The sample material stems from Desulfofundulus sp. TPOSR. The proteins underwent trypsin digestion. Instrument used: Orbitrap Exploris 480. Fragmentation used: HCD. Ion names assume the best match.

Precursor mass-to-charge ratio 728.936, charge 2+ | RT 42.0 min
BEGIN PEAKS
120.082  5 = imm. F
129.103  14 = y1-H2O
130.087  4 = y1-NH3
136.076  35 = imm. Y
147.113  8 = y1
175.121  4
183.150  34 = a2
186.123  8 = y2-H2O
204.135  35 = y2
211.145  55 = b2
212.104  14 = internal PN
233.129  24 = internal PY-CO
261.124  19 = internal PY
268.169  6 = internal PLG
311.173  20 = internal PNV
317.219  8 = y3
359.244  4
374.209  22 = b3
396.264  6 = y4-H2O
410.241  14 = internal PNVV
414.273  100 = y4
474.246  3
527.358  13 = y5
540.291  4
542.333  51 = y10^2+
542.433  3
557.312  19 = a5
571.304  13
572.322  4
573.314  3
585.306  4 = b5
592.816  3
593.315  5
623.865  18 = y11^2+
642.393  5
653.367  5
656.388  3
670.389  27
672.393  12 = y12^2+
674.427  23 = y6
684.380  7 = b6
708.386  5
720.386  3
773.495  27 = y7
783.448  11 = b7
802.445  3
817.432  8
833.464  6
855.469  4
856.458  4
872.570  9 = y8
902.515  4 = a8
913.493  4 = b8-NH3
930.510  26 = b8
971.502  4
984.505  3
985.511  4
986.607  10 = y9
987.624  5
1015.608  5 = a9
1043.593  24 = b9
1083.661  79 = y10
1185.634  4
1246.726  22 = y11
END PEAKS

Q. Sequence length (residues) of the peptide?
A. A total of 13 residues.

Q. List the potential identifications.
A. LPYPNVVFIPLGK
Estimated confidence: 99%

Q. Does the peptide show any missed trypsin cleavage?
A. None present.

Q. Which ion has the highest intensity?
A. m/z: 414.273 | Ion: y4 | Description: the last 4 residues (PLGK), charge 1+